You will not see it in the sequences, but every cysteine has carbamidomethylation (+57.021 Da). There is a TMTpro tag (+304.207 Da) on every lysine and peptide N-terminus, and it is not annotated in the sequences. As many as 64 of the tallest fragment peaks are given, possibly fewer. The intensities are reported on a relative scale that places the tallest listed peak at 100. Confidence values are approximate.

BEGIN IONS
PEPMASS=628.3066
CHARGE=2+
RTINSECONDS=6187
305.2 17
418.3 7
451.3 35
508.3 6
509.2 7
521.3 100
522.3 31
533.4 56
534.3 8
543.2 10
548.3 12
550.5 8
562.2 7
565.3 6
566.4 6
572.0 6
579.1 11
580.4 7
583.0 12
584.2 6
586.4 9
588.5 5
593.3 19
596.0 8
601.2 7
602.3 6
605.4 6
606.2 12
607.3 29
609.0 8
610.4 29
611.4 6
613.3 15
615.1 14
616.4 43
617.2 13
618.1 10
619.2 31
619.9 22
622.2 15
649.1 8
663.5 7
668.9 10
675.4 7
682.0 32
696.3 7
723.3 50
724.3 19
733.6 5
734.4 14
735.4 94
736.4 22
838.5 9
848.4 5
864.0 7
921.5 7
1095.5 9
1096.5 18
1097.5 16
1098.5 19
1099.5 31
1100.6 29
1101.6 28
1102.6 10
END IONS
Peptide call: LDSDWCR (90%)
Mods: only the fixed ones
Elemental formula: C47[13C]7H83N13[15N]2O17S
Mass error: -0.1 ppm
Backbone bonds with an ion: 4 of 6
Neutral mass: 1254.599 Da
Peak annotations:
ion	m/z
b1	418.3
y3	521.3
y3 M+1	522.3
b2	533.4
b2 M+1	534.3
precursor-H2O²⁺	619.2
y5	723.3
y5 M+1	724.3
b4	735.4
b4 M+1	736.4
y6	838.5
b5	921.5

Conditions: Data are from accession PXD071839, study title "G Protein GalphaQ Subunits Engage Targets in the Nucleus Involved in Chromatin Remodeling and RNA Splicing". Sample: Homo sapiens. Sample details: strain: HEK293A; material: cells; extract: streptavidin pulldown of biotinylated proteins; multiplexed conditions: Galphaq(Q209L)-TurboID, Galphaq(wild type)-TurboID, TurboID-CaaX control. Digestion of the proteins employed trypsin. Recorded with CID fragmentation (instrument: Orbitrap Fusion). Fragments were measured at unit resolution, so match them within 0.5 m/z.